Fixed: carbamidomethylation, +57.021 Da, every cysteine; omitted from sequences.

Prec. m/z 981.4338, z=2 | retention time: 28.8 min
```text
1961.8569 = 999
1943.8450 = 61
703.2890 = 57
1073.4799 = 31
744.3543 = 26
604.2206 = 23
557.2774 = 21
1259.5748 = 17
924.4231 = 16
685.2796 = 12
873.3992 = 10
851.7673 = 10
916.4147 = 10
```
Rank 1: DTGSDQVSVCQVEGSTHR
Confidence: 90%
Modifications: only the fixed ones
Chemical formula: C76H124N26O33S
Precursor mass error: -0.7 ppm
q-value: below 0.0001
Measured neutral mass: 1960.853 Da
Marked peaks: 557.28: y5, 1073.48: y9, 1259.57: y11, 873.40: y16 2+, 604.22: b6, 703.29: b7, 685.28: b7-H2O, 1961.86: parent

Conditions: Cleavage enzyme: trypsin. Instrument used: timsTOF Pro.